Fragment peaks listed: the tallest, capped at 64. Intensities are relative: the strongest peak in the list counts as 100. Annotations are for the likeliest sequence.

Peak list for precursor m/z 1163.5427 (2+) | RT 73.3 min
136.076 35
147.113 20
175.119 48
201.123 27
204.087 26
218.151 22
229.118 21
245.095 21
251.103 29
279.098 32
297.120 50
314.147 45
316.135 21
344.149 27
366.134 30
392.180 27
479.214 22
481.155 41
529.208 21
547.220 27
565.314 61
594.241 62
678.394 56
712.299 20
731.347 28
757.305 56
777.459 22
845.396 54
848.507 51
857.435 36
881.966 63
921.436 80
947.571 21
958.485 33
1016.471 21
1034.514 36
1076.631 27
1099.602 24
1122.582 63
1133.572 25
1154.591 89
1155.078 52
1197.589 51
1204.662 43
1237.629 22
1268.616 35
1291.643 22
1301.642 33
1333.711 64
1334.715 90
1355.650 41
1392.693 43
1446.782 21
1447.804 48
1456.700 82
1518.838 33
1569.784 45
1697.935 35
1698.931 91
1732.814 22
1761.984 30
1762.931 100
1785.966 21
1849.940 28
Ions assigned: y1 = 147.113; y2 = 218.151; y9 = 921.436; y10 = 1034.514; y11 = 1197.589; y12 = 1268.616; y13 = 1355.650; y14 = 1456.700; y15 = 1569.784; b2 = 279.098; b3 = 366.134; b4 = 481.155; b5 = 594.241; b6 = 757.305; y2-NH3 = 201.123; y9-CH4SO = 857.435; y14-CH4SO = 1392.693; a2 = 251.103; internal-DLY = 392.180; internal-YSDL = 479.214; Imm-Y = 136.076
Match: DYSDLYITSAYIGM(ox)DAEALAK 99%
Mods: oxidation on M14 | Calculated monoisotopic mass: 2325.0722 Da | Mass error: -0.6 ppm | Cleavages seen: 13 of 20 | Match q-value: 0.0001 | Species: Danio rerio | Measured neutral mass: 2325.071 Da

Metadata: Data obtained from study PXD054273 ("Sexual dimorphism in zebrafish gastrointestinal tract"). Organism(s): Danio rerio. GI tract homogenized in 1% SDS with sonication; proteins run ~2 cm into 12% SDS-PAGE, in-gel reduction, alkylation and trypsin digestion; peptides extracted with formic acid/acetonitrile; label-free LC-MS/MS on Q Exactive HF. Experimental condition: material: gastrointestinal tract. Protease for the digest: trypsin. These are HCD spectra acquired on Q Exactive HF.